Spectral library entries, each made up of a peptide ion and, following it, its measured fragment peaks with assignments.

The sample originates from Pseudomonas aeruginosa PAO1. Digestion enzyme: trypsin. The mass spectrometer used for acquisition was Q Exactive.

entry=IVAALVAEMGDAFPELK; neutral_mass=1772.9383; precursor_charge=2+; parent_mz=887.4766
Product m/z & Intensity & label \\
159.091 & 4 &  \\
171.112 & 4 & internal VA \\
185.128 & 6 & internal AL \\
185.164 & 33 & a2 \\
213.159 & 39 & b2 \\
227.102 & 21 & internal PE \\
242.148 & 21 & internal VAA \\
256.164 & 27 & internal AAL \\
260.195 & 25 & y2 \\
284.196 & 46 & b3 \\
327.236 & 23 & a4 \\
340.185 & 7 & internal PEL \\
355.232 & 62 & b4 \\
369.245 & 14 &  \\
397.280 & 7 &  \\
423.295 & 5 &  \\
426.267 & 7 &  \\
440.323 & 7 & a5 \\
454.298 & 20 &  \\
468.314 & 20 & b5 \\
486.290 & 100 & y4 \\
525.339 & 6 &  \\
567.387 & 8 & b6 \\
618.291 & 6 &  \\
633.357 & 9 & y5 \\
638.422 & 7 & b7 \\
704.392 & 18 & y6 \\
876.439 & 27 & y8 \\
1007.480 & 18 & y9 \\
1136.518 & 16 & y10 \\
1207.559 & 36 & y11 \\
1208.557 & 39 & y11 13C \\
1306.626 & 25 & y12 \\
1307.613 & 20 &  \\
1419.674 & 16 &  \\
$$$$
Probability correct: 99%

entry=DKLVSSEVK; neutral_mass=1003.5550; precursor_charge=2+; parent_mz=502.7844
Product m/z & Intensity & label \\
175.119 & 5 &  \\
184.108 & 13 &  \\
185.166 & 6 & internal LV-CO \\
203.103 & 14 &  \\
209.091 & 39 &  \\
213.160 & 4 & internal LV \\
226.118 & 85 & b2-H2O \\
227.102 & 12 & b2-NH3 \\
228.171 & 4 & y2-H2O \\
231.097 & 35 &  \\
235.145 & 7 &  \\
244.129 & 44 & b2 \\
246.181 & 61 & y2 \\
256.126 & 3 &  \\
270.182 & 16 &  \\
286.104 & 16 & internal SSE-H2O \\
304.113 & 20 & internal SSE \\
321.193 & 4 &  \\
329.220 & 5 & a3 \\
331.650 & 5 &  \\
339.202 & 35 & b3-H2O \\
357.212 & 50 & b3 \\
358.220 & 5 &  \\
375.230 & 4 & y3 \\
385.171 & 12 &  \\
403.180 & 27 & internal VSSE \\
414.672 & 4 &  \\
428.289 & 4 & a4 \\
445.274 & 5 & y8^2 \\
445.775 & 5 &  \\
456.284 & 4 & b4 \\
462.256 & 12 & y4 \\
498.254 & 5 &  \\
516.266 & 6 &  \\
549.289 & 61 & y5 \\
598.290 & 24 &  \\
630.350 & 5 & b6 \\
648.354 & 100 & y6 \\
662.294 & 23 &  \\
761.440 & 94 & y7 \\
$$$$
Probability correct: 99%

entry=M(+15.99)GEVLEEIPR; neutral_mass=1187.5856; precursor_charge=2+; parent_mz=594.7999
Product m/z & Intensity & label \\
175.119 & 16 & y1 \\
177.069 & 9 & a2 \\
183.113 & 3 &  \\
201.122 & 4 & internal EV-CO \\
205.064 & 69 & b2 \\
213.160 & 3 & internal VL \\
215.138 & 3 & internal LE-CO \\
221.128 & 9 &  \\
229.117 & 4 & internal EV \\
242.077 & 12 &  \\
242.113 & 9 &  \\
243.133 & 6 & internal LE \\
255.145 & 23 & y2-NH3 \\
270.108 & 35 & b3-CH4SO \\
272.171 & 49 & y2 \\
296.124 & 7 &  \\
299.064 & 3 &  \\
316.095 & 8 & b3-H2O \\
334.106 & 75 & b3 \\
369.176 & 10 & b4-CH4SO \\
372.175 & 7 & internal LEE \\
385.256 & 28 & y3 \\
405.180 & 7 & a4 \\
433.175 & 11 & b4 \\
471.248 & 3 &  \\
514.296 & 29 & y4 \\
518.267 & 3 &  \\
553.792 & 4 &  \\
562.801 & 9 & precursor-CH4SO^2 \\
625.329 & 3 & y5-H2O \\
629.338 & 4 &  \\
643.339 & 57 & y5 \\
756.423 & 100 & y6 \\
842.468 & 7 &  \\
855.492 & 70 & y7 \\
966.517 & 6 & y8-H2O \\
984.538 & 18 & y8 \\
1023.539 & 6 & y9-H2O \\
1041.556 & 23 & y9 \\
1051.540 & 16 &  \\
$$$$
Probability correct: 99%

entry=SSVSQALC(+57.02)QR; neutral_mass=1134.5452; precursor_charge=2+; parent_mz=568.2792
Product m/z & Intensity & label \\
157.060 & 4 & b2-H2O \\
159.113 & 5 & internal SV-CO \\
166.139 & 3 &  \\
171.113 & 6 &  \\
175.071 & 21 & b2 \\
175.118 & 16 & y1 \\
187.107 & 8 & internal SV \\
216.098 & 4 & internal SQ \\
226.083 & 4 &  \\
256.129 & 34 & b3-H2O \\
269.125 & 4 & internal SQA-H2O \\
274.140 & 5 & b3 \\
287.134 & 8 & internal SQA \\
303.177 & 6 & y2 \\
379.192 & 6 &  \\
446.181 & 5 & y3-NH3 \\
463.207 & 24 & y3 \\
481.810 & 6 &  \\
540.291 & 14 &  \\
559.270 & 7 & precursor-H2O^2 \\
576.297 & 35 & y4 \\
647.327 & 68 & y5 \\
739.150 & 5 &  \\
758.360 & 6 & y6-NH3 \\
775.387 & 37 & y6 \\
845.394 & 13 & y7-NH3 \\
862.415 & 100 & y7 \\
961.494 & 16 & y8 \\
$$$$
Probability correct: 99%

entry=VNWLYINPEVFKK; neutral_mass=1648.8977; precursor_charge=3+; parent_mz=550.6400
Product m/z & Intensity & label \\
159.091 & 99 & imm. W \\
169.097 & 33 &  \\
186.123 & 17 & a2 \\
197.092 & 33 & b2-NH3 \\
199.107 & 17 & internal PE-CO \\
200.143 & 16 &  \\
212.103 & 13 & internal NP \\
214.118 & 61 & b2 \\
227.102 & 37 & internal PE \\
228.134 & 14 & internal IN \\
249.159 & 93 & internal LY-CO \\
255.148 & 32 &  \\
272.175 & 60 & internal WL-CO \\
273.134 & 33 & internal NW-CO \\
275.206 & 19 & y2 \\
276.170 & 32 & internal FK \\
277.153 & 41 & internal LY \\
300.170 & 40 & internal WL \\
301.128 & 34 & internal NW \\
326.170 & 45 & internal PEV \\
341.144 & 16 & internal NPE \\
374.222 & 25 & y6^2 \\
383.168 & 13 & b3-NH3 \\
391.194 & 15 & internal YIN \\
397.186 & 13 &  \\
400.196 & 32 & b3 \\
414.213 & 35 & internal NWL \\
422.275 & 36 & y3 \\
440.212 & 17 & internal NPEV \\
463.234 & 17 & internal WLY \\
468.259 & 20 &  \\
473.238 & 15 & internal PEVF \\
521.344 & 27 & y4 \\
601.331 & 14 & internal PEVFK \\
747.437 & 100 & y6 \\
844.450 & 19 & y7-NH3 \\
861.481 & 66 & y7 \\
974.563 & 36 & y8 \\
1137.630 & 46 & y9 \\
1250.691 & 16 &  \\
$$$$
Probability correct: 99%

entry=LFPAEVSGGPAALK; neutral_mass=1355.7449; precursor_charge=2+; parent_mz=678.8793
Product m/z & Intensity & label \\
169.097 & 62 & internal PA \\
175.118 & 7 &  \\
185.164 & 8 &  \\
186.123 & 3 &  \\
201.086 & 6 & internal AE \\
209.164 & 4 &  \\
213.159 & 4 &  \\
233.164 & 50 & a2 \\
240.133 & 3 & internal PAA \\
260.196 & 14 & y2 \\
261.159 & 6 & b2 \\
298.139 & 87 & internal PAE \\
331.233 & 5 & y3 \\
354.177 & 5 &  \\
369.211 & 13 &  \\
383.691 & 4 &  \\
397.207 & 22 & internal PAEV \\
423.197 & 7 &  \\
435.328 & 5 &  \\
441.209 & 7 &  \\
481.110 & 6 &  \\
484.240 & 6 & internal PAEVS \\
499.324 & 14 & y5 \\
548.414 & 21 &  \\
548.799 & 36 & y12^2 \\
556.342 & 8 & y6 \\
613.367 & 26 & y7 \\
614.362 & 14 &  \\
661.497 & 100 &  \\
700.397 & 95 & y8 \\
784.469 & 13 &  \\
799.468 & 53 & y9 \\
878.399 & 6 &  \\
928.508 & 51 & y10 \\
999.544 & 40 & y11 \\
1096.593 & 54 & y12 \\
$$$$
Probability correct: 99%